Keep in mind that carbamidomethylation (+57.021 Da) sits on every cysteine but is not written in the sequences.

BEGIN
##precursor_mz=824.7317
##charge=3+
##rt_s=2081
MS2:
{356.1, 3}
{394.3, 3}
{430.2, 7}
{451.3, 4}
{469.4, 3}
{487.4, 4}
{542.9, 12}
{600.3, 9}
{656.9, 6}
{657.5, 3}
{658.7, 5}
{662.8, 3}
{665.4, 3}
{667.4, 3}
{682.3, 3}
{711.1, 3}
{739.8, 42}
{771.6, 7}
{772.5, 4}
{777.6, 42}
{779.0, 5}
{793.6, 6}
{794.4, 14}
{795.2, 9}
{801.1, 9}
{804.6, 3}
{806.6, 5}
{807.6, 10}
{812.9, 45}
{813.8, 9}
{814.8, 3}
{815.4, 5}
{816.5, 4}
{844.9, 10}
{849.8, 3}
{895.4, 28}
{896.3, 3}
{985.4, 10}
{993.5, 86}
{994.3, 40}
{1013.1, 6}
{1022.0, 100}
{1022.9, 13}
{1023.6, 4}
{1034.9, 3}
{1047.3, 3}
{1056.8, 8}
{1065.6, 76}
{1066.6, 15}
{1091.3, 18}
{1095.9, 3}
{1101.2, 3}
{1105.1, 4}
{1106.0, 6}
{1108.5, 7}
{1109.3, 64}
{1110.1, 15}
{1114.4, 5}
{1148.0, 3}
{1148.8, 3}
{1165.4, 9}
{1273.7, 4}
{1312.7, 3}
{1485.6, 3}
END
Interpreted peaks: y10++ (542.9) | y11++ (600.3) | y12 (1312.7) | y14++ (794.4) | y15++ (844.9) | y16++ (895.4) | y18++ (993.5) | y19++ (1022.0) | y20++ (1065.6) | y21++ (1109.3) | y21+++ (739.8) | y22++ (1165.4) | y22+++ (777.6) | y23+++ (801.1) | b5 (430.2) | b6 (487.4) | b13 (1273.7) | b8-H2O (665.4) | b15-H2O (1485.6)
Interpretation: AALSSGPVTTCDIN[+0.9840]DRPLGDANAR, probability 80%; AALSSGPVTTCDINDRPLGDAN[+0.9840]AR, probability 15%
Positional isomers that this scan does not fully resolve.

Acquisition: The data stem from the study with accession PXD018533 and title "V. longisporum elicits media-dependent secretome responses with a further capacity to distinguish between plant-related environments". The sample was prepared from Verticillium longisporum. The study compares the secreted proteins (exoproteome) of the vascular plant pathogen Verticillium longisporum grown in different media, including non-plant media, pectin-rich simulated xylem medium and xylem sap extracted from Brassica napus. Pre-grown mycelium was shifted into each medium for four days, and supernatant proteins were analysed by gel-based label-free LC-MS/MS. Experimental condition: strain: Vl43; material: culture supernatant (exoproteome); medium: simulated xylem medium; time: 4 days in test medium after 4 days pre-culture. The proteins were cleaved with trypsin. Instrument = LTQ Orbitrap Velos; fragmentation = CID. MS2 resolution: low (0.5 m/z tolerance).